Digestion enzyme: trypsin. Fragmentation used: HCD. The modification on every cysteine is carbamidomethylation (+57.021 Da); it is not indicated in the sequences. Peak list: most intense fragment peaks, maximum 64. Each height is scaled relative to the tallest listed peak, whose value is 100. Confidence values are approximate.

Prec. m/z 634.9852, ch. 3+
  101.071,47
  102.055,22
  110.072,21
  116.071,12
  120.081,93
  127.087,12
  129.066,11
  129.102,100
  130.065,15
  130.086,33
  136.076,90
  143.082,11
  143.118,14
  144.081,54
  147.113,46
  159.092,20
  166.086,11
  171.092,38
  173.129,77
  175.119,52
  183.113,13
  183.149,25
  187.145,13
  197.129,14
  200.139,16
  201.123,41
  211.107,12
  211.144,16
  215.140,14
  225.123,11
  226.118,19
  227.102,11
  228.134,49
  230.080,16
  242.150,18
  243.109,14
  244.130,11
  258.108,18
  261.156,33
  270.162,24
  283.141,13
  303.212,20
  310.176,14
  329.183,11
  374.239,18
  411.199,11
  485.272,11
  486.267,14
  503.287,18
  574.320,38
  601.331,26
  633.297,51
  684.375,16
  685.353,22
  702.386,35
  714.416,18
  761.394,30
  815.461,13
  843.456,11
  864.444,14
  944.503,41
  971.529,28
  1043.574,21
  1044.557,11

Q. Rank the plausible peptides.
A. {"SLQESDSINNLQAELNK": "99%"}

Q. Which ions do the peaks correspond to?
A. 101.071 immonium Q | 102.055 immonium E | 129.102 y1-H2O | 130.086 y1-NH3 | 147.113 y1 | 173.129 a2 | 183.113 b2-H2O | 201.123 b2 | 244.130 y2-NH3 | 261.156 y2 | 329.183 b3 | 374.239 y3 | 485.272 y4-H2O | 503.287 y4 | 574.320 y5 | 684.375 y6-H2O | 685.353 y6-NH3 | 702.386 y6 | 815.461 y7

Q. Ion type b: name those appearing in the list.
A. b2 and b3.